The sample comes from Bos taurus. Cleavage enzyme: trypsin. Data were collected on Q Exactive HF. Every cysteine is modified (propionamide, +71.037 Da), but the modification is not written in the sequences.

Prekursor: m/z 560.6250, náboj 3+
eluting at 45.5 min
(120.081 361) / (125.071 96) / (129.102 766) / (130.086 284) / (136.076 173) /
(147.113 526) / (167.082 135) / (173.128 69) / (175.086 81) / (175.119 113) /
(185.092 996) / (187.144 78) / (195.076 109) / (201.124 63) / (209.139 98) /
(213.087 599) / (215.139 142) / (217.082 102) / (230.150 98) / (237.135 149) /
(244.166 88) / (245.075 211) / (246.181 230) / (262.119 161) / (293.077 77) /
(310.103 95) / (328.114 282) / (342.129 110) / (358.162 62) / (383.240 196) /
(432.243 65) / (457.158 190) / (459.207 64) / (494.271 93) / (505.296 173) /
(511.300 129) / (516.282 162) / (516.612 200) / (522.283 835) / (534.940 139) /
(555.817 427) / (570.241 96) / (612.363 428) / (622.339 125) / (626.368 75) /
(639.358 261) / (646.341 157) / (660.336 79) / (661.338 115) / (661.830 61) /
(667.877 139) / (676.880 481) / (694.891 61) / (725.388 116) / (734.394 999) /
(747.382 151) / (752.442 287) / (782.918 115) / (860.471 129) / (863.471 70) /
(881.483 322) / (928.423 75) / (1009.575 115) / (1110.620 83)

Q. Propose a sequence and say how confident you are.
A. DPDELTKELQQHVK (secure, 99%)

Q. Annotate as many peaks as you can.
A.
129.102: y1-H2O
130.086: y1-NH3
147.113: y1
185.092: a2
187.144: LT-CO internal
195.076: b2-H2O
209.139: HV-CO internal
213.087: b2
215.139: LT internal
217.082: DE-CO internal
230.150: TK internal
237.135: HV internal
245.075: DE internal
246.181: y2
310.103: b3-H2O
328.114: b3
342.129: PDE internal
358.162: DEL internal
383.240: y3
432.243: y7-H2O(2+)
457.158: b4
459.207: DELT internal
494.271: y4-NH3
505.296: y8(2+)
511.300: y4
522.283: y13(3+)
555.817: y9(2+)
570.241: b5
612.363: y10(2+)
639.358: y5
667.877: y11-H2O(2+)
676.880: y11(2+)
725.388: y12-H2O(2+)
734.394: y12(2+)
752.442: y6
782.918: y13(2+)
863.471: y7-H2O
881.483: y7
928.423: b8
1009.575: y8
1110.620: y9